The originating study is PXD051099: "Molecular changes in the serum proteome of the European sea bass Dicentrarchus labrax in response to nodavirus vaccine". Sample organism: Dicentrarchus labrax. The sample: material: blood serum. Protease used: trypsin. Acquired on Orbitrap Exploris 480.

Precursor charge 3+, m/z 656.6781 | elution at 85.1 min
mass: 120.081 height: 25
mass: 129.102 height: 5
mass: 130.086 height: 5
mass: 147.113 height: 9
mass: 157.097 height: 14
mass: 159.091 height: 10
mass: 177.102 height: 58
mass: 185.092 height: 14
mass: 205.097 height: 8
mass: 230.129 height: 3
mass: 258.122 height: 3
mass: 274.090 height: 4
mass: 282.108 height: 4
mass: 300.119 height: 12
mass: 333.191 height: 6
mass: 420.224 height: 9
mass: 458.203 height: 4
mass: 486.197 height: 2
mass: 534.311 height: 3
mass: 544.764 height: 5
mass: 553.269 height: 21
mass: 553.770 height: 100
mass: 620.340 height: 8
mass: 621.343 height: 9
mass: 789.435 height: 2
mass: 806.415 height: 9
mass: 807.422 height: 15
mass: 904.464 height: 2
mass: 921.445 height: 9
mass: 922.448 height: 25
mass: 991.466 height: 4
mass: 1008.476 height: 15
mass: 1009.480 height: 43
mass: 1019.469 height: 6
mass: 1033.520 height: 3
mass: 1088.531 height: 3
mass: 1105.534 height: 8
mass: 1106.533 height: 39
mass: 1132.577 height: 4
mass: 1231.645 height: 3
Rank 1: WAVTAAHVVEDLAETSLR, 90%
Mods: none | Calculated monoisotopic mass: 1967.0112 Da | Mass error: +0.6 ppm | Matched intensity: 7% | Observed mass: 1967.012 Da | Residues whose order the peaks leave open: W1-A2, T4-H7, V9-E10, L12-R18
Labelled peaks: y7 (789.435), y8 (904.464), y10 (1132.577), y11 (1231.645), y15^2+ (806.415), b2 (258.122), a2 (230.129), imm W (159.091)
Another precursor seems to contribute: GFPSDWSLSWK, 2+, precursor 655.31. Ions: y1 (147.113), b2 (205.097), y2 (333.191), y3 (420.224), y5 (620.340), y7 (921.445), y8 (1008.476)